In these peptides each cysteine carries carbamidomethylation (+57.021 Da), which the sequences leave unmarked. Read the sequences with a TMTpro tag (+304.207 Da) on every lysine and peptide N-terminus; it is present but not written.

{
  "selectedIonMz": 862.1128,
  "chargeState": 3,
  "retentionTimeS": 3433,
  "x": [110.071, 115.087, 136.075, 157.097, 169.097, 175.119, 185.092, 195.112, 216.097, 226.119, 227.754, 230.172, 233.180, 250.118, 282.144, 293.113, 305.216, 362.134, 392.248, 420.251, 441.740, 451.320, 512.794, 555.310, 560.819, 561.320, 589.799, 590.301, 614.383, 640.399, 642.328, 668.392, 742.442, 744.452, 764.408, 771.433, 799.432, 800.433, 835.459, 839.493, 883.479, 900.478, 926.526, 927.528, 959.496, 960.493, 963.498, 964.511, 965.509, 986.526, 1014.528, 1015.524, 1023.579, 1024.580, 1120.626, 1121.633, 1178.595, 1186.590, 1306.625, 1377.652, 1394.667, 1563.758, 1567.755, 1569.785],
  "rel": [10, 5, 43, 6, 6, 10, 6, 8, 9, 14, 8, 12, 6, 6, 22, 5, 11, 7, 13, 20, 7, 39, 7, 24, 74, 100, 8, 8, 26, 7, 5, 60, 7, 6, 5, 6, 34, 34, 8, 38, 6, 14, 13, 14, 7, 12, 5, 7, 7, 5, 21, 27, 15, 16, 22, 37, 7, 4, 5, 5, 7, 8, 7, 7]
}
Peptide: SYLMTNYESAPPSPQYK
Probability: 99%
PTMs: only the fixed ones | Share of listed intensity explained: 75% | Bond coverage: 14 of 16 | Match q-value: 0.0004 | From protein: Gamma-glutamylcyclotransferase (GGCT, O75223) | Protein positions: 124-140
Assigned peaks: 136.075 immonium Y; 157.097 int. PS-CO; 169.097 int. AP; 185.092 int. PS; 195.112 int. PP; 216.097 int. TN; 226.119 int. PQ; 282.144 int. PPS; 293.113 int. YE; 305.216 tag ion; 392.248 b1; 420.251 y4++; 451.320 y1; 555.310 b2; 560.819 y7++; 561.320 y7++ isotope; 614.383 y2; 640.399 a3; 668.392 b3; 742.442 y3; 799.432 b4; 800.433 b4 isotope; 839.493 y4; 900.478 b5; 926.526 y5; 927.528 y5 isotope; 986.526 a6; 1014.528 b6; 1015.524 y15++; 1023.579 y6; 1024.580 y6 isotope; 1120.626 y7; 1306.625 b8

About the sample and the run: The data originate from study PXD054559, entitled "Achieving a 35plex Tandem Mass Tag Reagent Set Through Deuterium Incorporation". The sample was prepared from Homo sapiens. Cleavage enzyme: trypsin. Fragment ions were generated by HCD.